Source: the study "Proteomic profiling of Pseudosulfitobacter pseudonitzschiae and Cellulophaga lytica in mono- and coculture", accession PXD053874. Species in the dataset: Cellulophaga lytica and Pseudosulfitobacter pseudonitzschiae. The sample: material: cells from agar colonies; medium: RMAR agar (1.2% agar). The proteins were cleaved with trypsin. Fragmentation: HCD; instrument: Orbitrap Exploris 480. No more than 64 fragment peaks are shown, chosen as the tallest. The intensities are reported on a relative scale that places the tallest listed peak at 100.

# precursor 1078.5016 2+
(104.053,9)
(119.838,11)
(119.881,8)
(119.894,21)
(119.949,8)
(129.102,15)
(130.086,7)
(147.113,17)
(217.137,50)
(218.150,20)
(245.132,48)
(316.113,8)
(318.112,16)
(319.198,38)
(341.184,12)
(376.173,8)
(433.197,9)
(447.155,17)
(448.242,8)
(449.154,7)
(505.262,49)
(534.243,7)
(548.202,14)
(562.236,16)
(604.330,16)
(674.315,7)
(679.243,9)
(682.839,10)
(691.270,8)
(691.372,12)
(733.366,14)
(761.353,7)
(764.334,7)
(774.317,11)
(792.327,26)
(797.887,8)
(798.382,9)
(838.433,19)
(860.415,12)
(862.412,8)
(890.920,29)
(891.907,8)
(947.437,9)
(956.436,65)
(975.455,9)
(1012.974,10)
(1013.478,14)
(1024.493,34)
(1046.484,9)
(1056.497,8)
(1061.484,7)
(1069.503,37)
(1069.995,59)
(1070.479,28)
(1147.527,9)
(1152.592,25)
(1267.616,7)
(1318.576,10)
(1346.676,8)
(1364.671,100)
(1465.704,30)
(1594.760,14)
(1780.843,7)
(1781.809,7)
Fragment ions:
147.113 y1 +K
218.150 y2 +A
319.198 y3 +T
448.242 y4 +E
505.262 y5 +G
604.330 y6 +V
838.433 y8 +FS
1024.493 y10 +GE
1152.592 y11 +K
1267.616 y12 +D
1364.671 y13 +P
682.839 y13^2
1465.704 y14 +T
733.366 y14^2
1594.760 y15 +E
797.887 y15^2
862.412 y16^2 +E
1780.843 y17 +G
890.920 y17^2
956.436 y18^2 +M
1012.974 y19^2 +I
245.132 b2 +MI
376.173 b3 +M
433.197 b4 +G
562.236 b5 +E
792.327 b7 +ET
1318.576 b12
129.102 y1-H2O
130.086 y1-NH3
947.437 y18-H2O^2
774.317 b7-H2O
217.137 a2
534.243 a5
764.334 a7
1069.503 prec-H2O^2
1069.995 prec-NH3^2
316.113 internal GEE
318.112 internal MGE
341.184 internal PDK
447.155 internal MGEE
674.315 internal PDKGEF
104.053 M immonium
798.382 y15^2+i
1013.478 y19^2+i
Leading candidate: MIMGEETPDKGEFSVGETAK
Assignment confidence: secure
Formula: C91H146N22O34S2
Monoisotopic mass: 2154.9813 Da
Explained intensity: 82%
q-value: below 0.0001
Source protein: Energy-dependent translational throttle protein EttA (ettA, F0RAF7)
Organism: Cellulophaga lytica
Order not fixed by the main ion series: G11-E12, F13-S14